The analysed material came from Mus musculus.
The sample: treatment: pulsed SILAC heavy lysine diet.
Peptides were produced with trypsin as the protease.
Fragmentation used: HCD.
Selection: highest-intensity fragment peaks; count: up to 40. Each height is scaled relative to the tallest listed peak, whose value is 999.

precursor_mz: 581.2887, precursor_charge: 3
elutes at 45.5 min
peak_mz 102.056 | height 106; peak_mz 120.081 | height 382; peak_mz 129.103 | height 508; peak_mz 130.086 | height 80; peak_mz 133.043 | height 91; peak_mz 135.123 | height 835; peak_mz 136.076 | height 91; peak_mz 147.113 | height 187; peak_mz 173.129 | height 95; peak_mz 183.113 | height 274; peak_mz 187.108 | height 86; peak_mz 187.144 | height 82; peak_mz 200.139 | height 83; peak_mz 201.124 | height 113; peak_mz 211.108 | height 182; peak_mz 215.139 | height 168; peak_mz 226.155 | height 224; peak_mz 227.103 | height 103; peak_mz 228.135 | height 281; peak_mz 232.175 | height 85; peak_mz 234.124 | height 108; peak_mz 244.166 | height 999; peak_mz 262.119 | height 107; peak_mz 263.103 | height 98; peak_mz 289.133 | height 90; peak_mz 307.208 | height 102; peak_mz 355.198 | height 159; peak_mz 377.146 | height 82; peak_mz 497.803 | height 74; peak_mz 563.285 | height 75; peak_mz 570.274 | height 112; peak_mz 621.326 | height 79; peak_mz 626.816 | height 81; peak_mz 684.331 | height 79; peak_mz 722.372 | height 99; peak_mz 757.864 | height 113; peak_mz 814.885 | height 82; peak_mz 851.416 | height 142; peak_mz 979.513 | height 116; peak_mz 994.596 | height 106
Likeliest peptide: LNFDLC(+57.02)KETTFEPK
Assignment confidence: 0.99
Elemental formula: C78H120N18O25S
Calculated monoisotopic mass: 1740.8393 Da
Precursor mass error: +2.9 ppm
Intensity explained: 70%
From protein: Myosin-binding protein C, slow-type (Mybpc1, A0A571BEN1)
Precursor neutral mass: 1740.844 Da
Residues whose order the peaks leave open: T10-F11
Fragment annotation:
147.113	y1
244.166	y2
187.108	y3++
621.326	y5
722.372	y6
851.416	y7
979.513	y8
570.274	y9++
626.816	y10++
684.331	y11++
757.864	y12++
814.885	y13++
228.135	b2
129.103	y1-H2O
130.086	y1-NH3
226.155	y2-H2O
355.198	y3-H2O
211.108	b2-NH3
200.139	a2
227.103	internal EP
234.124	internal NF-CO
262.119	internal NF
263.103	internal FD
289.133	internal C(+57.02)K
377.146	internal NFD
102.056	imm. E
120.081	imm. F
133.043	imm. C(cam)